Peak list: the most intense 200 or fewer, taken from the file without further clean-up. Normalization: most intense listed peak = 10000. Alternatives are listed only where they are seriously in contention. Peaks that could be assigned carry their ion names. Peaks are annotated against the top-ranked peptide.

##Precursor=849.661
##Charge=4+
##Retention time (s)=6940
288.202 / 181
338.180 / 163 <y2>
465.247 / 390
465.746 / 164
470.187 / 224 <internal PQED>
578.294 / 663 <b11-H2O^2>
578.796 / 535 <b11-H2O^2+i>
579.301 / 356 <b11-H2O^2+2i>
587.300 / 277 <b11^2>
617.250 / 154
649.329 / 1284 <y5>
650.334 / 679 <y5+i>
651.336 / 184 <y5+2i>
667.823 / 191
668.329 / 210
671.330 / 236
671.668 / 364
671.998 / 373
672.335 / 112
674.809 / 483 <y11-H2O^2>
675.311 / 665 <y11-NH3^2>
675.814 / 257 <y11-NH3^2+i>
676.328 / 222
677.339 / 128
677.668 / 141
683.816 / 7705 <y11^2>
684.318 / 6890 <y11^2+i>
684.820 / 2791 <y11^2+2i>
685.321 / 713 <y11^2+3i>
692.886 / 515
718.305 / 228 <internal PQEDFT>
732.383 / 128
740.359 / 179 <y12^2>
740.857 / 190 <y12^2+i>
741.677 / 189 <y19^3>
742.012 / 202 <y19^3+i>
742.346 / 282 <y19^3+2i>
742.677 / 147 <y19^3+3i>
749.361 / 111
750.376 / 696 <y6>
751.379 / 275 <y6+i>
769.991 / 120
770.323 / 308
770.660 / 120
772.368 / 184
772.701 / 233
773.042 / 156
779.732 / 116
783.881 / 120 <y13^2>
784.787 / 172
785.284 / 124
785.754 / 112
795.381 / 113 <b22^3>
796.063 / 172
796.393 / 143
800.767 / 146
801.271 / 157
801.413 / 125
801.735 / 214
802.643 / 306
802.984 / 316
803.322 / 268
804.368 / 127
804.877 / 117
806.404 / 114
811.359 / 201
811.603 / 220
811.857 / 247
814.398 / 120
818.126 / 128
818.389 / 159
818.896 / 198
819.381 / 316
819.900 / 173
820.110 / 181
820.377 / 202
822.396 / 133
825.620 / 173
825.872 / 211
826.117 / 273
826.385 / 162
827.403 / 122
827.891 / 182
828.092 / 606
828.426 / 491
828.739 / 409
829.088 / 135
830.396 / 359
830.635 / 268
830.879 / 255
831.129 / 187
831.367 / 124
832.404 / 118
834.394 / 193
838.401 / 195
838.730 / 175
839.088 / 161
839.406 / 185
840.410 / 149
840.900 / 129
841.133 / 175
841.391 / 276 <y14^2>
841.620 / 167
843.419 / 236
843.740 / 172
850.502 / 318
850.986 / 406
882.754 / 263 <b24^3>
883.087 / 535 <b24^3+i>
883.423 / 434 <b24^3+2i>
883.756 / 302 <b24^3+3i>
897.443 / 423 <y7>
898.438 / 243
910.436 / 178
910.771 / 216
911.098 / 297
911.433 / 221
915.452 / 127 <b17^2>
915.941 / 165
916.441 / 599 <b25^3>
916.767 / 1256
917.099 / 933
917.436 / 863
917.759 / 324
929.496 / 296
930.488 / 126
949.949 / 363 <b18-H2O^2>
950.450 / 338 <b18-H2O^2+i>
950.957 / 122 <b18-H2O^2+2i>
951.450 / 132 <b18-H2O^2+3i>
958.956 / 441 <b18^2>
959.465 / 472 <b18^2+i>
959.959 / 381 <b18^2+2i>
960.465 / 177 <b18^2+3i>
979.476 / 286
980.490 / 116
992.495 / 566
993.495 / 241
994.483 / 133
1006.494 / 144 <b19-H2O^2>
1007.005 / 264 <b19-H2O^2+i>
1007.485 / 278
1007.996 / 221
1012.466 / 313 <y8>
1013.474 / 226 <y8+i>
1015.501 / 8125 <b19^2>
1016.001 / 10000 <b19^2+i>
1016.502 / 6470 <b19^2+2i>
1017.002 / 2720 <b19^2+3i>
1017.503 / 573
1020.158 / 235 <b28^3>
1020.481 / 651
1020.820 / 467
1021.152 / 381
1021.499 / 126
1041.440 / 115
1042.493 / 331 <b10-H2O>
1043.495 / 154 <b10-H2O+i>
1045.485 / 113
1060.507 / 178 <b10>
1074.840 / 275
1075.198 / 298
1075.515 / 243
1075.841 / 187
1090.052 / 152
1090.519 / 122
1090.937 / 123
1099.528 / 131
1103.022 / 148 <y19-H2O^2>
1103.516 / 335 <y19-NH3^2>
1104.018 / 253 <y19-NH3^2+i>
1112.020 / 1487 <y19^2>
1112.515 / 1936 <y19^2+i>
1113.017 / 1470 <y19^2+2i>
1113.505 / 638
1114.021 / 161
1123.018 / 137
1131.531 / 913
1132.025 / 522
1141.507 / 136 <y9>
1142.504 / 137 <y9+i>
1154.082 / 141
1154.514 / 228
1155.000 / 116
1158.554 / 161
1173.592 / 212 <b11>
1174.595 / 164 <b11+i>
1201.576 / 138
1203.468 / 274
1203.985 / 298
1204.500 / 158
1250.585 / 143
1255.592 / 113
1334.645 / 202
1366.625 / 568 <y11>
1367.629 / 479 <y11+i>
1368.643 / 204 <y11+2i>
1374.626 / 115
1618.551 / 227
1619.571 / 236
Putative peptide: RVETALEACSLPSSRNDSIPQEDFTPDVYR, probability 0.90
Elemental formula: C144H227N41O52S; Share of listed intensity explained: 68%; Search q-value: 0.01; Source protein: 1-phosphatidylinositol 4,5-bisphosphate phosphodiesterase beta-1 (Plcb1, Q9Z1B3); Location: 184-213; Neutral mass: 3394.615 Da; Residues whose order the peaks leave open: R1-S10, P12-N16, P20-Q21, P26-V28, Y29-R30

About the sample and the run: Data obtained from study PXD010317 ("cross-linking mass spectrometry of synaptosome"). organism=Mus musculus. Recorded for this sample: run type: fraction series; strain: C57BL/6; material: hippocampus; extract: synaptosome fraction; treatment: DSSO cross-linking; fraction: SCX fraction 17. The peptides come from proteins digested with trypsin. MS/MS on LTQ Orbitrap Elite, fragmentation by CID.